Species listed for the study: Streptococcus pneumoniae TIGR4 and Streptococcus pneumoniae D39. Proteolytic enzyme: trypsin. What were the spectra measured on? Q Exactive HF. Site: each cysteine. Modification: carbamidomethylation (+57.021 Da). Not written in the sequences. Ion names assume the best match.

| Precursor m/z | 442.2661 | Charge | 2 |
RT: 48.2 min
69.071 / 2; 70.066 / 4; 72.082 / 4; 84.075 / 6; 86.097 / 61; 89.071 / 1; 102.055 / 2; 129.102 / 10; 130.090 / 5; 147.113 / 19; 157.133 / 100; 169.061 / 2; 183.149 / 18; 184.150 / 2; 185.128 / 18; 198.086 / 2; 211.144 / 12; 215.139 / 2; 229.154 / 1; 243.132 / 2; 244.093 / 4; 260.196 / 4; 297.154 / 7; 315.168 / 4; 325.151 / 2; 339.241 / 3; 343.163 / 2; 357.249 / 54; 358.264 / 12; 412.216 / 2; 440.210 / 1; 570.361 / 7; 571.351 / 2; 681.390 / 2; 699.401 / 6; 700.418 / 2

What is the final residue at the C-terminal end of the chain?
Lysine, symbol K.

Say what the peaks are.
147.113 is y1, 260.196 is y2, 357.249 is y3, 570.361 is y6, 699.401 is y7, 185.128 is b2, 129.102 is y1-18, 339.241 is y3-18, 681.390 is y7-18, 157.133 is a2, 183.149 is internal-PI-28, 211.144 is internal-PI, 215.139 is internal-IE-28, 243.132 is internal-IE, 244.093 is internal-EGG, 343.163 is internal-EGGV, 70.066 is imm(P), 72.082 is imm(V), 86.097 is imm(L/I), 102.055 is imm(E)

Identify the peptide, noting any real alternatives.
* AIEGGVPIK (99%)

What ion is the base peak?
The ion observed at m/z 157.133 is a2. It represents the first 2 residues (AI), charge 1+, minus CO.

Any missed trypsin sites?
Zero.

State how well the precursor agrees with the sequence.
The computed m/z is 442.2660; the error is therefore +0.2 ppm.

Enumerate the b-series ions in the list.
b2.